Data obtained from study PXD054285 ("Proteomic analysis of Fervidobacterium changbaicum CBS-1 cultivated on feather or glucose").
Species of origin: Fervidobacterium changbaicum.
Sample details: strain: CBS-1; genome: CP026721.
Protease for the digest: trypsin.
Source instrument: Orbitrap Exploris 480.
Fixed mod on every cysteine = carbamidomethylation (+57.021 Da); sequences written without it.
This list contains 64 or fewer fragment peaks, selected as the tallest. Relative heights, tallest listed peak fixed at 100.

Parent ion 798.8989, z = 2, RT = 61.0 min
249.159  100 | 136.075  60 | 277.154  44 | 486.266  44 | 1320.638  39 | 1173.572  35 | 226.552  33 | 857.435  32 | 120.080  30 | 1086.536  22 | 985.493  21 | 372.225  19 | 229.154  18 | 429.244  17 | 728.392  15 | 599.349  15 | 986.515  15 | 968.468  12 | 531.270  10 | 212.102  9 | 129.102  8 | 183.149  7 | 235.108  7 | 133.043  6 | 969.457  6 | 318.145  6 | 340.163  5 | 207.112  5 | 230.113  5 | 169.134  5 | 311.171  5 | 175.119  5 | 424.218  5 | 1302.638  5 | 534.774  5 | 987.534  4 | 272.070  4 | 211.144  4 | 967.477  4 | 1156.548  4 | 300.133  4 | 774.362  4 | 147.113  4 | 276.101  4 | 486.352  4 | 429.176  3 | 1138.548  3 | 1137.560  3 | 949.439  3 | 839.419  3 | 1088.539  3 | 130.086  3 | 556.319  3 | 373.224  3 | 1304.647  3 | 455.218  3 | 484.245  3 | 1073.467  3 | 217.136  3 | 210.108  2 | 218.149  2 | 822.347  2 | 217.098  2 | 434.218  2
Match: YIFSTQEEIGGPGAK
Confidence: 99%
Mods: none
Molecular formula: C72H109N17O24
Calculated monoisotopic mass: 1595.7831 Da
Precursor mass error: +0.1 ppm
Intensity explained: 76%
Bonds covered: 12 of 14
Taxon: Fervidobacterium changbaicum
Observed mass: 1595.783 Da
Order not shown by the fragments: Y1-I2, P12-G13
Peak labels: imm(F) 120.080 | y1-H2O+ 129.102 | y1-NH3+ 130.086 | imm(Y) 136.075 | y1+ 147.113 | internal-FS-CO 207.112 | internal-GGP 212.102 | internal-FS-H2O 217.098 | y2+ 218.149 | internal-TQ 230.113 | internal-FS 235.108 | a2+ 249.159 | b2+ 277.154 | y4+ 372.225 | b3+ 424.218 | y5+ 429.244 | y10-H2O++ 484.245 | y6+ 486.266 | y11-H2O++ 534.774 | y7+ 599.349 | y8+ 728.392 | y9-H2O+ 839.419 | y9+ 857.435 | y10-H2O+ 967.477 | y10-NH3+ 968.468 | y10+ 985.493 | y11+ 1086.536 | y12-NH3+ 1156.548 | y12+ 1173.572 | y13-H2O+ 1302.638 | y13+ 1320.638